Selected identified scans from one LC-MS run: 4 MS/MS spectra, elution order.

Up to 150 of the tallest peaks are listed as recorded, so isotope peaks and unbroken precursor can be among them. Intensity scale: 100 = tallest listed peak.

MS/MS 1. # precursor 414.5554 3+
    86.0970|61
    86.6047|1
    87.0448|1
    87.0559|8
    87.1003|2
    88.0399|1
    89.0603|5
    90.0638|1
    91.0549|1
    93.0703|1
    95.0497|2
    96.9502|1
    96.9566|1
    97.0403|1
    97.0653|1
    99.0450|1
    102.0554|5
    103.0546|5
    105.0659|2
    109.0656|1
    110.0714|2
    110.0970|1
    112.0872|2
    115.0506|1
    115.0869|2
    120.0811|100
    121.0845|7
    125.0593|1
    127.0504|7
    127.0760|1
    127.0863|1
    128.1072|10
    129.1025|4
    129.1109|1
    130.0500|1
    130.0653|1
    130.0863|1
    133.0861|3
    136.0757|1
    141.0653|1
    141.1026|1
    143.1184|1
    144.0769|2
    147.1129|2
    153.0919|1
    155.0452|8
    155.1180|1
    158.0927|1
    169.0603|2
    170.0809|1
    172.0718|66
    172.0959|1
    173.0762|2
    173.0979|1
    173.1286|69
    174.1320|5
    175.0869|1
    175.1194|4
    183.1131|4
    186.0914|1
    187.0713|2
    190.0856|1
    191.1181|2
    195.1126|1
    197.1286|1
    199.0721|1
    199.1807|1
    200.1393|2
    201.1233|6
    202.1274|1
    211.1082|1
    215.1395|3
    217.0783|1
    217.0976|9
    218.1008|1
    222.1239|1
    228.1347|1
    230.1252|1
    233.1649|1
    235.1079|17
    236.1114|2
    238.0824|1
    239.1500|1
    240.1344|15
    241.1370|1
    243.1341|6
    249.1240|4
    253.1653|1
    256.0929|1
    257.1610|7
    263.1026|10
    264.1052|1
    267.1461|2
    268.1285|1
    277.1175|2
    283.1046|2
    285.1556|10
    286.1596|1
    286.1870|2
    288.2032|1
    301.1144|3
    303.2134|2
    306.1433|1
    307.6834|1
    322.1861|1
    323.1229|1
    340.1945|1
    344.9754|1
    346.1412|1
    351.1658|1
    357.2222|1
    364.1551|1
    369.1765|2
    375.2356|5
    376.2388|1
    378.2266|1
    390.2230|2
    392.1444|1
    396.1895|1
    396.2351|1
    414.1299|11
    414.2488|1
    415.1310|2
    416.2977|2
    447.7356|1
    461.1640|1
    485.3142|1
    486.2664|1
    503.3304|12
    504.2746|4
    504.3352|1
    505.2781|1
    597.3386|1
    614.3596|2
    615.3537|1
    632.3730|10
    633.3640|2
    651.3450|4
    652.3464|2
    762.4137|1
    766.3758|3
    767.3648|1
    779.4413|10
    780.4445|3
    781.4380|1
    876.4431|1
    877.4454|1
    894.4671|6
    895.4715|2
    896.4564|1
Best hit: SIFDFESIRK - 99%
Molecular formula: C57H88N14O17
Bonds covered: 8 of 9
Residues the ladder does not order: S1-I2
Peak assignments: 147.1129 = y1 | 303.2134 = y2 | 416.2977 = y3 | 503.3304 = y4 | 632.3730 = y5 | 779.4413 = y6 | 390.2230 = y6^2 | 894.4671 = y7 | 447.7356 = y7^2 | 201.1233 = b2 | 129.1025 = y1-H2O | 130.0863 = y1-NH3 | 286.1870 = y2-NH3 | 200.1393 = y3-NH3^2 | 485.3142 = y4-H2O | 614.3596 = y5-H2O | 307.6834 = y5-H2O^2 | 762.4137 = y6-NH3 | 183.1131 = b2-H2O | 173.1286 = a2 | 235.1079 = internal FD-CO | 249.1240 = internal FE-CO | 263.1026 = internal FD | 277.1175 = internal FE | 357.2222 = internal SIR | 392.1444 = internal DFE | 486.2664 = internal ESIR | 86.0970 = L/I immonium | 88.0399 = D immonium | 102.0554 = E immonium | 112.0872 = R-NH3 immonium | 120.0811 = F immonium | 121.0845 = F immonium iso1 | 174.1320 = a2 iso1 | 202.1274 = b2 iso1 | 236.1114 = internal FD-CO iso1 | 264.1052 = internal FD iso1 | 504.3352 = y4 iso1 | 780.4445 = y6 iso1 | 895.4715 = y7 iso1

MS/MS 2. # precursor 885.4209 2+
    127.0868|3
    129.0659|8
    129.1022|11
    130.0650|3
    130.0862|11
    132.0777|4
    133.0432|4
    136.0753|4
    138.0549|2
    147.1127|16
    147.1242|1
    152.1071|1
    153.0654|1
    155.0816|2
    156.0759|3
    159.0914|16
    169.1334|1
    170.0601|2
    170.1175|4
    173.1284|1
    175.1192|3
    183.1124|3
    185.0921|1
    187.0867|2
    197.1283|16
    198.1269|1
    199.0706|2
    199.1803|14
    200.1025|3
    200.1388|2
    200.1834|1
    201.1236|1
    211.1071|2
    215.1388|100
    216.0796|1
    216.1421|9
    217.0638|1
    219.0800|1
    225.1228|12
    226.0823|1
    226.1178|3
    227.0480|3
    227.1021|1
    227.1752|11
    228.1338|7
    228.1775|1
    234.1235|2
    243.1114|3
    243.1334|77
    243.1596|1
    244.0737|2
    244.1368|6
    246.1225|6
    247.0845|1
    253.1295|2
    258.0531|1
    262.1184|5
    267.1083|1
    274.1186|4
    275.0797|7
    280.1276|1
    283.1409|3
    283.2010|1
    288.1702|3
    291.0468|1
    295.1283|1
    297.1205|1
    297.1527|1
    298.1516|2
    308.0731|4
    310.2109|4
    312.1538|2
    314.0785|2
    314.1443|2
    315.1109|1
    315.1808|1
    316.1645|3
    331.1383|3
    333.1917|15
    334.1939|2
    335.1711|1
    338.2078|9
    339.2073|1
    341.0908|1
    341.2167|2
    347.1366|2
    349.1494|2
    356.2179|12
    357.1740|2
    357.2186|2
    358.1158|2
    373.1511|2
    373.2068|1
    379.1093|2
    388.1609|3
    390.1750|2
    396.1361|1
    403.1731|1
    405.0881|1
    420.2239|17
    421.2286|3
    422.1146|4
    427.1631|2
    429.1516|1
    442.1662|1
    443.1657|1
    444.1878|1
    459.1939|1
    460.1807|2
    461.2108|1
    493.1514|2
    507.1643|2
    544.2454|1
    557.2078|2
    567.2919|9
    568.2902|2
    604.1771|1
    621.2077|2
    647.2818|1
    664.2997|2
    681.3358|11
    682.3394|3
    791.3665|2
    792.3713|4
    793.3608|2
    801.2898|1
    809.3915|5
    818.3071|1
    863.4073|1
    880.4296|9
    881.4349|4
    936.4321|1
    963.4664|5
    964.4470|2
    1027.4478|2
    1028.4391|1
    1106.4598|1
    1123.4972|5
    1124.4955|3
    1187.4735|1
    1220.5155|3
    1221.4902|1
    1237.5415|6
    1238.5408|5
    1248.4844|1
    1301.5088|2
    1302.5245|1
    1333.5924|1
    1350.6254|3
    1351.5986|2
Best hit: EIILNC(+57.02)M(+15.99)AQNFSWK - 99%
Molecular formula: C78H120N20O23S2
Bonds covered: 9 of 13
Residues the ladder does not order: E1-I2, L4-M7
Peak assignments: 147.1127 = y1 | 333.1917 = y2 | 420.2239 = y3 | 567.2919 = y4 | 681.3358 = y5 | 809.3915 = y6 | 880.4296 = y7 | 243.1334 = b2 | 356.2179 = b3 | 1350.6254 = b11 | 129.1022 = y1-H2O | 130.0862 = y1-NH3 | 315.1808 = y2-H2O | 316.1645 = y2-NH3 | 792.3713 = y6-NH3 | 863.4073 = y7-NH3 | 963.4664 = y8-CH4SO | 1123.4972 = y9-CH4SO | 1237.5415 = y10-CH4SO | 225.1228 = b2-H2O | 338.2078 = b3-H2O | 1333.5924 = b11-NH3 | 215.1388 = a2 | 199.1803 = internal II-CO | 200.1025 = internal AQ | 200.1388 = internal LN-CO | 219.0800 = internal M(+15.99)A | 227.1752 = internal II | 228.1338 = internal LN | 234.1235 = internal NF-CO | 246.1225 = internal SW-CO | 247.0845 = internal NC(+57.02)-CO | 262.1184 = internal NF | 274.1186 = internal SW | 275.0797 = internal NC(+57.02) | 308.0731 = internal C(+57.02)M(+15.99) | 314.1443 = internal AQN | 331.1383 = internal NFS-H2O | 341.2167 = internal ILN | 347.1366 = internal M(+15.99)AQ | 349.1494 = internal NFS | 379.1093 = internal C(+57.02)M(+15.99)A | 390.1750 = internal QNF | 422.1146 = internal NC(+57.02)M(+15.99) | 461.2108 = internal AQNF | 493.1514 = internal NC(+57.02)M(+15.99)A | 133.0432 = C(cam) immonium | 159.0914 = W immonium | 200.1834 = internal II-CO iso1 | 216.1421 = a2 iso1 | 228.1775 = internal II iso1 | 244.1368 = b2 iso1 | 334.1939 = y2 iso1 | 357.2186 = b3 iso1 | 421.2286 = y3 iso1 | 568.2902 = y4 iso1 | 682.3394 = y5 iso1 | 881.4349 = y7 iso1 | 1124.4955 = y9-CH4SO iso1 | 1238.5408 = y10-CH4SO iso1

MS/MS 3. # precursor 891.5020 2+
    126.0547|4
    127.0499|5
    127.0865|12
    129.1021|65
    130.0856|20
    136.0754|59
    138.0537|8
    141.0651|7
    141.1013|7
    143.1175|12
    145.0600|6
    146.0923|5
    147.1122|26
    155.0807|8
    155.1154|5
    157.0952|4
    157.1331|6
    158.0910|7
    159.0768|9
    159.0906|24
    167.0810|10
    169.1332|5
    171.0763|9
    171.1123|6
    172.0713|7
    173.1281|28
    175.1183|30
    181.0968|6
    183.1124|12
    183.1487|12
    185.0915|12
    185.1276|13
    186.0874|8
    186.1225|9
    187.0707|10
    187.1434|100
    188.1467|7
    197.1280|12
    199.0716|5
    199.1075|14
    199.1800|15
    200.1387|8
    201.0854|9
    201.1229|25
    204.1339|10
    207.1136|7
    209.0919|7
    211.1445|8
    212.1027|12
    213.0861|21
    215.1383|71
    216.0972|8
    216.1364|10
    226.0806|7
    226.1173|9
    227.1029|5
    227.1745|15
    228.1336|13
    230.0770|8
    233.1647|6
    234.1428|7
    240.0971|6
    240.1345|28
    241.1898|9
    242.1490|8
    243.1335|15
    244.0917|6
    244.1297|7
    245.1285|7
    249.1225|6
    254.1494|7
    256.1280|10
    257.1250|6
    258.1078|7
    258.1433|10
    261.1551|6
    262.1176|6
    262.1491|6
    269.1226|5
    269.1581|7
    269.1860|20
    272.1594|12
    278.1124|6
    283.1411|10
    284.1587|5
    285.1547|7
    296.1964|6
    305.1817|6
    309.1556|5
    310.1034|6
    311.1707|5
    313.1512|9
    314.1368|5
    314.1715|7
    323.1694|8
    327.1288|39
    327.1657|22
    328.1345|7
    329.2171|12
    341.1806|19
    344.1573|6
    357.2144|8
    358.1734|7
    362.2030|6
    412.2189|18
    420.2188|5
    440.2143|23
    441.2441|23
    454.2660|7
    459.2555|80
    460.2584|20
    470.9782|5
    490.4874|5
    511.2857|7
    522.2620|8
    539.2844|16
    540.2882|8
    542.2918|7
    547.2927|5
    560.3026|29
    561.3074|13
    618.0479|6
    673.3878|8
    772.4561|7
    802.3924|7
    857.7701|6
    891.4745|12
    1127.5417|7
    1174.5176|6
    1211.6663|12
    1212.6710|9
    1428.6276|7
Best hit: TILSGVPDNIVLTPGTGK - 99%
Molecular formula: C79H136N20O26
Bonds covered: 10 of 17
Residues the ladder does not order: T1-I2, L3-V6, P7-I10
Peak assignments: 147.1122 = y1 | 204.1339 = y2 | 305.1817 = y3 | 362.2030 = y4 | 459.2555 = y5 | 560.3026 = y6 | 673.3878 = y7 | 772.4561 = y8 | 1211.6663 = y12 | 215.1383 = b2 | 129.1021 = y1-H2O | 130.0856 = y1-NH3 | 186.1225 = y2-H2O | 441.2441 = y5-H2O | 542.2918 = y6-H2O | 197.1280 = b2-H2O | 454.2660 = b5-H2O | 187.1434 = a2 | 216.0972 = internal GTG | 226.1173 = internal SGV-H2O | 240.1345 = internal LSG-H2O | 244.1297 = internal SGV | 254.1494 = internal GVP | 256.1280 = internal TPG | 258.1433 = internal LSG | 313.1512 = internal PGTG | 327.1288 = internal PDN | 341.1806 = internal SGVP | 357.2144 = internal LSGV | 440.2143 = internal PDNI | 539.2844 = internal PDNIV | 188.1467 = a2 iso1 | 328.1345 = internal PDN iso1 | 460.2584 = y5 iso1 | 540.2882 = internal PDNIV iso1 | 561.3074 = y6 iso1 | 1212.6710 = y12 iso1

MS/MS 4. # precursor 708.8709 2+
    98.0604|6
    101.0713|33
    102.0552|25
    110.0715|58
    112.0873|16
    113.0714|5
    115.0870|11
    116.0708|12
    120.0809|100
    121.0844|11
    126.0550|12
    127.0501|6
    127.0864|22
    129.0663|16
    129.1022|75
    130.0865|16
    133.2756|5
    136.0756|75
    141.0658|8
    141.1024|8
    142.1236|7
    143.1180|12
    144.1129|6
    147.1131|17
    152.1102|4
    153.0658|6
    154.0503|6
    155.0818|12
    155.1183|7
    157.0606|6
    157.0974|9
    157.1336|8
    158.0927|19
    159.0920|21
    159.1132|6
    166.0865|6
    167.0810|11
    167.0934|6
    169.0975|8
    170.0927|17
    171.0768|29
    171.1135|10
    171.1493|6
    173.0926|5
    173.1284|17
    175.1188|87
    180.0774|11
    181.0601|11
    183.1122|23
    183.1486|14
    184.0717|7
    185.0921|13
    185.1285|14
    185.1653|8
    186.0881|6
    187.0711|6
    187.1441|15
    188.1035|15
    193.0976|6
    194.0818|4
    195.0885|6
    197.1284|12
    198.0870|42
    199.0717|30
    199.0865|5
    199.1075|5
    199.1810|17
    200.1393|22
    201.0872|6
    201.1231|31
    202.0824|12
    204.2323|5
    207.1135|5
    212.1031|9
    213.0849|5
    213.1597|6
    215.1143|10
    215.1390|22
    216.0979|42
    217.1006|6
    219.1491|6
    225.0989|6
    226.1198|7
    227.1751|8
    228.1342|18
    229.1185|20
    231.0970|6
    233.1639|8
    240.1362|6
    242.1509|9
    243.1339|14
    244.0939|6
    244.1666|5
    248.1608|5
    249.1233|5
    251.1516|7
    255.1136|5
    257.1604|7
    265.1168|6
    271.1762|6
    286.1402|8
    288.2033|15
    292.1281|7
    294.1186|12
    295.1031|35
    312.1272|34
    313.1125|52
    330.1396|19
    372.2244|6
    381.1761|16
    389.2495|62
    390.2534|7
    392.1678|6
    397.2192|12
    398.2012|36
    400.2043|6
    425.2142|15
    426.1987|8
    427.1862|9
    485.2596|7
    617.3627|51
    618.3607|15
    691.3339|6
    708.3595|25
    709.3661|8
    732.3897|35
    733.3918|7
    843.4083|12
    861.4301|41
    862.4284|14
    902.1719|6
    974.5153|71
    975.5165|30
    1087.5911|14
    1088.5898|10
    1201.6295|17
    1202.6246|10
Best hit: QSNILEDLDTLR - 99%
Molecular formula: C59H101N17O23
Bonds covered: 9 of 11
Residues the ladder does not order: Q1-S2, L8-D9
Peak assignments: 175.1188 = y1 | 288.2033 = y2 | 389.2495 = y3 | 617.3627 = y5 | 732.3897 = y6 | 861.4301 = y7 | 974.5153 = y8 | 1087.5911 = y9 | 1201.6295 = y10 | 216.0979 = b2 | 330.1396 = b3 | 158.0927 = y1-NH3 | 271.1762 = y2-NH3 | 372.2244 = y3-NH3 | 843.4083 = y7-H2O | 198.0870 = b2-H2O | 199.0717 = b2-NH3 | 312.1272 = b3-H2O | 313.1125 = b3-NH3 | 425.2142 = b4-H2O | 426.1987 = b4-NH3 | 101.0713 = a1 | 188.1035 = a2 | 102.0552 = E immonium | 112.0873 = R-NH3 immonium | 217.1006 = b2 iso1 | 390.2534 = y3 iso1 | 618.3607 = y5 iso1 | 733.3918 = y6 iso1 | 862.4284 = y7 iso1 | 975.5165 = y8 iso1 | 1088.5898 = y9 iso1 | 1202.6246 = y10 iso1

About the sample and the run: Digestion was done with trypsin. The fragments were produced by HCD.